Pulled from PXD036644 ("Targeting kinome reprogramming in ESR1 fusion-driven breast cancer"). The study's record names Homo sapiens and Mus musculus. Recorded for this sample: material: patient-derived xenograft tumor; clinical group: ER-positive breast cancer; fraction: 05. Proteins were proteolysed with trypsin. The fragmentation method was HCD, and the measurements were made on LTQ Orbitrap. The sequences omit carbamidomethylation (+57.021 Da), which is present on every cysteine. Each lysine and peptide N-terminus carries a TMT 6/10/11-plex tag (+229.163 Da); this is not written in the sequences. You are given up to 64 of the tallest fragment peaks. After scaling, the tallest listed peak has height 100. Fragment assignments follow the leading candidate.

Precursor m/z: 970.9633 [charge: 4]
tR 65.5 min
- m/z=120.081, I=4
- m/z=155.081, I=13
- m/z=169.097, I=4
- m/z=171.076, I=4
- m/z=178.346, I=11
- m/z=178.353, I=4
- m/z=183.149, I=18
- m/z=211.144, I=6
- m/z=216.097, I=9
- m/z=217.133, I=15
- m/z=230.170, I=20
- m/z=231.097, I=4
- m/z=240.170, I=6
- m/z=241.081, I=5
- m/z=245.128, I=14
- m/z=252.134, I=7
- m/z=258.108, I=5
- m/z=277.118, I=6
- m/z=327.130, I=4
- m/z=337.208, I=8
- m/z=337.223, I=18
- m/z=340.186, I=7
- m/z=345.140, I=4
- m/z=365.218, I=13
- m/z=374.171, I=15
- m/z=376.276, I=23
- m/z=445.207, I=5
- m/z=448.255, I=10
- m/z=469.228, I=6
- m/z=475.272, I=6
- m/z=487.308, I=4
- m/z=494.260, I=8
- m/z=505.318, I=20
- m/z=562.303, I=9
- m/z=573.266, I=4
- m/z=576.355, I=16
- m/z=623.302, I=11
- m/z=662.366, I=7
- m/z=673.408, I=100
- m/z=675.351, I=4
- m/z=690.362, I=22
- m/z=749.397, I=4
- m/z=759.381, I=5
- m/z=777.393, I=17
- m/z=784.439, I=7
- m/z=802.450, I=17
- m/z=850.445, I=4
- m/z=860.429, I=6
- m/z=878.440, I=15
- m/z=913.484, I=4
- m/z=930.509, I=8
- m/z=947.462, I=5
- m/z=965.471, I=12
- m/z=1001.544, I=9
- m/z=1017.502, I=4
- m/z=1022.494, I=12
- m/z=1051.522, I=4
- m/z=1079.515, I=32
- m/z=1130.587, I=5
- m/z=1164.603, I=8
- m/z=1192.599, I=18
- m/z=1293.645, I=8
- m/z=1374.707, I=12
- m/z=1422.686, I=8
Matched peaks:
ion	m/z
y1 +K	376.276
y2 +E	505.318
y3 +A	576.355
y4 +P	673.408
y4++	337.208
y5 +E	802.450
y6 +Q	930.509
y7 +A	1001.544
y8 +E	1130.587
y10 +PF	1374.707
b3 +GST	475.272
b4 +S	562.303
b5 +Q	690.362
b6 +S	777.393
b7 +T	878.440
b8 +S	965.471
b9 +G	1022.494
b10 +G	1079.515
b11 +L	1192.599
b12 +T	1293.645
b13 +E	1422.686
y2-H2O	487.308
y5-H2O	784.439
y6-NH3	913.484
b6-H2O	759.381
b7-H2O	860.429
b8-H2O	947.462
a5	662.366
a6	749.397
a7	850.445
a10	1051.522
a11	1164.603
internal PG	155.081
internal PA	169.097
internal PI-CO	183.149
internal PI	211.144
internal SQ	216.097
internal PF-CO	217.133
internal TE	231.097
internal PF	245.128
internal PGP	252.134
internal QE	258.108
internal FE	277.118
internal TEN-H2O	327.130
internal PIE	340.186
internal TEN	345.140
internal PGPI	365.218
internal EPF	374.171
internal PFEA	445.207
internal PIEE	469.228
internal PGPIE	494.260
internal PFEAQ	573.266
internal PGPIEE	623.302
immonium F	120.081
cleaved tag	230.170
Call: GSTSQSTSGGLTENTSCPGPIEEPFEAQEPAEK, near certain
PTMs: only the fixed ones
Precursor error: -3.1 ppm
Matched intensity: 91%
Backbone bonds with an ion: 20 of 32
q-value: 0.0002
From protein: Protein Niban 1 (Niban1, Q3UW53)
Position in protein: 786-818
Observed mass: 3879.824 Da
Residues the ladder does not order: G1-T3, N14-E23, P24-F25